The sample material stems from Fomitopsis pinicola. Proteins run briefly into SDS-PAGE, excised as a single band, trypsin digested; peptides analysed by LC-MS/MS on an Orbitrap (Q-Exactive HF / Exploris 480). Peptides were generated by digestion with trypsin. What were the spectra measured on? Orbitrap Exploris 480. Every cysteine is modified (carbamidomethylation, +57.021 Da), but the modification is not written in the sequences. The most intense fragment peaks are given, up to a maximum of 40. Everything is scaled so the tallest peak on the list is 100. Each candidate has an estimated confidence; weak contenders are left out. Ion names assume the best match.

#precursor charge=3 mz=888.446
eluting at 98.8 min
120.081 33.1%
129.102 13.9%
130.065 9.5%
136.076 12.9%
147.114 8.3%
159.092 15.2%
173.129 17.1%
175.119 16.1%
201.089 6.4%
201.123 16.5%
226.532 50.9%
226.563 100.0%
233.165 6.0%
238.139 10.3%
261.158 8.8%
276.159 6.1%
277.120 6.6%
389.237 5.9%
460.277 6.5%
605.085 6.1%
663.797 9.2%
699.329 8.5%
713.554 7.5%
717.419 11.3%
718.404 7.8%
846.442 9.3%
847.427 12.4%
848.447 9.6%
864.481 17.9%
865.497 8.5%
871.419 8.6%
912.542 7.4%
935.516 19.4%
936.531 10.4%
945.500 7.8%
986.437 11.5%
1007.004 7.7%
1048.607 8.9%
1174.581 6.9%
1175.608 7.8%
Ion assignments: 147.114 (y1), 276.159 (y2), 389.237 (y3), 460.277 (y4), 717.419 (y7), 864.481 (y8), 935.516 (y9), 1048.607 (y10), 201.123 (b2), 871.419 (b8), 986.437 (b9), 129.102 (y1-18), 173.129 (a2), 120.081 (imm(F)), 159.092 (imm(W))
Peptide call: TVEEGQNIDWATAEALAFGSLALEK (prob. 90%)
Mods: none | Chemical formula: C118H183N29O41 | Calculated monoisotopic mass: 2662.3126 Da | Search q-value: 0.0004 | Order not fixed by the main ion series: T1-V2, E3-I8, W10-A15, G19-L21